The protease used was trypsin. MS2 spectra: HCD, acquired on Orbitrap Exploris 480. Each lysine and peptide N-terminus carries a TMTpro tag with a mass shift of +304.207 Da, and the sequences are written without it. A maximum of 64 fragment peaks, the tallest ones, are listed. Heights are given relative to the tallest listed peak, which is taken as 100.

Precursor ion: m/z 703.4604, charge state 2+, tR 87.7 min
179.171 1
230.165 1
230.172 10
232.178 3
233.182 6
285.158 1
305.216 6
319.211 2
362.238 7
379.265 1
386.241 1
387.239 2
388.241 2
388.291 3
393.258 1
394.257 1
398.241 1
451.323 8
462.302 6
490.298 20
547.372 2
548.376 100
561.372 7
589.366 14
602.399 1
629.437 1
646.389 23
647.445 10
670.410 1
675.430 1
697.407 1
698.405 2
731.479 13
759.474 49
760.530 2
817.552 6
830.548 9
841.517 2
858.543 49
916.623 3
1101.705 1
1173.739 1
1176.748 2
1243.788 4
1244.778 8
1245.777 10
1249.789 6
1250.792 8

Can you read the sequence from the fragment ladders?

A precursor at m/z 703.4604 with charge 2+ means a neutral mass of 1404.906 Da.

The y ladder begins at 19.018 (water plus a proton) and is read from the C-terminus:
y1 451.323: +432.305 = K(+304.21)
y2 548.376: +97.053 = P
y3 647.445: +99.069 = V
y4 760.530: +113.085 = L/I
y5 817.552: +57.022 = G
y6 916.623: +99.071 = V
Intact peptide (MH+) less the final y ion: 489.29 = a gap (could be A + N, or G + Q, after taking off the terminal +304.21, in either order)

From the N-terminus, the b series, with one proton (1.007) as its origin:
b1 362.238: +361.231 = G with the terminal +304.21
b2 490.298: +128.060 = Q
b3 589.366: +99.068 = V
b4 646.389: +57.023 = G
b5 759.474: +113.085 = L/I
b6 858.543: +99.069 = V
From the last b ion to the whole peptide (MH+ - H2O): 529.36 = a gap (could be K(+304.21) + P, in either order)

For the matched peptide, GQVGLVPK, the calculated mass is 1404.895 Da. The masses do not tell L from I, so that choice is not read from the ladders.

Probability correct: 99%
Annotated peaks:
451.323 y1
548.376 y2
647.445 y3
760.530 y4
817.552 y5
916.623 y6
362.238 b1
490.298 b2
589.366 b3
646.389 b4
759.474 b5
858.543 b6
629.437 y3-H2O
841.517 b6-NH3
462.302 a2
561.372 a3
731.479 a5
830.548 a6
285.158 internal-QVG
398.241 internal-QVGL
305.216 cleaved tag